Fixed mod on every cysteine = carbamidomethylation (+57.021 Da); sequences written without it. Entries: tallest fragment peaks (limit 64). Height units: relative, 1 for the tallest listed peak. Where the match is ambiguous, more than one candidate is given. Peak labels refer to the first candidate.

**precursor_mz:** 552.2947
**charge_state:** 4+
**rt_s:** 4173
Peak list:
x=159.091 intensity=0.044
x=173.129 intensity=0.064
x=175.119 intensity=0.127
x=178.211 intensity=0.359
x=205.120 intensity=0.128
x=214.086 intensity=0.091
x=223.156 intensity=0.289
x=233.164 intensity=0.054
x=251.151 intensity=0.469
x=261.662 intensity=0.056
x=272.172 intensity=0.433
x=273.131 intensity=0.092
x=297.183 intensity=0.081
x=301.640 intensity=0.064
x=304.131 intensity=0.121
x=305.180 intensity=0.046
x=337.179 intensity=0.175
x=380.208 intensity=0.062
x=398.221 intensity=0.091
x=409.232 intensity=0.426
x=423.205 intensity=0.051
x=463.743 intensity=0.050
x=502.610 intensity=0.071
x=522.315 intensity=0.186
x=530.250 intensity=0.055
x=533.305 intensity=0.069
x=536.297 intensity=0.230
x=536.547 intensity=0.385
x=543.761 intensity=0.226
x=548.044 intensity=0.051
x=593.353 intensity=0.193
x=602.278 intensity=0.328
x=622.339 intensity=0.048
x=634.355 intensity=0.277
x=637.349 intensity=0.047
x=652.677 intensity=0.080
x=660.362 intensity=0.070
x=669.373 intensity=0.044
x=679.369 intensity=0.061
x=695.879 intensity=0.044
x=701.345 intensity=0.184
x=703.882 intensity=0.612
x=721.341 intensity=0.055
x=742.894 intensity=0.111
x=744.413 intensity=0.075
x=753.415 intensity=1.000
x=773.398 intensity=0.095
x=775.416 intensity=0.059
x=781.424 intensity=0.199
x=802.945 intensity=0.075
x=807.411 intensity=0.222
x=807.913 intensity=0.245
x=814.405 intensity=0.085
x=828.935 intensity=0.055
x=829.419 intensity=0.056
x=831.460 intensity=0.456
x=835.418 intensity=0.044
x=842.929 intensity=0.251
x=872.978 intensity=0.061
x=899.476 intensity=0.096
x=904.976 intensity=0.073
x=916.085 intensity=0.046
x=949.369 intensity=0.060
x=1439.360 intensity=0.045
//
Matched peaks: y1 = 175.119, y3^2 = 205.120, a2 = 223.156, b2 = 251.151, y4^2 = 261.662, y2 = 272.172, b4^2 = 273.131, y5^2 = 297.183, b5^2 = 301.640, int. M[Oxidation]GV = 304.131, b3-H2O = 380.208, b3 = 398.221, y3 = 409.232, y14^3 = 502.610, y4 = 522.315, precursor-CH4SO^4 = 536.297, precursor-CH4SO^4 isotope = 536.547, precursor-NH3^4 = 548.044, y5 = 593.353, b5 = 602.278, b11^2 = 622.339, b6-CH4SO = 637.349, y18^3 = 652.677, y12^2 = 660.362, b6 = 701.345, y13^2 = 703.882, b14^2 = 742.894, y14-H2O^2 = 744.413, y14^2 = 753.415, y15^2 = 802.945, b15^2 = 807.411, b15^2 isotope = 807.913, y16^2 = 831.460, b16^2 = 842.929, y17-CH4SO^2 = 872.978, b17^2 = 899.476, y17^2 = 904.976
Proposed peptide: HLFM[Oxidation]GVVSLRSPSGEALHPR
ID confidence: 99%
Could also be: -
Chemical formula: C97H156N30O27S; Order not shown by the fragments: H1-L2, L9-S11, P12-G14

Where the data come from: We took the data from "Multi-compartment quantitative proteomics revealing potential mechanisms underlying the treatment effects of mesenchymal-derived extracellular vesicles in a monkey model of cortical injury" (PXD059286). Sample organism: Macaca mulatta. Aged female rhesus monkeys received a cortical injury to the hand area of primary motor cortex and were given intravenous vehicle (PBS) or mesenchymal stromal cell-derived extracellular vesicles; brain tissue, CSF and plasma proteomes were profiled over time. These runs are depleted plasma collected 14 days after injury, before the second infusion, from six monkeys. Conditions of this sample: material: depleted plasma; health: cortical injury of primary motor cortex; time: 14 days after injury (before second infusion). Protease used: trypsin. Precursors were fragmented using HCD; instrument: Orbitrap Fusion Lumos.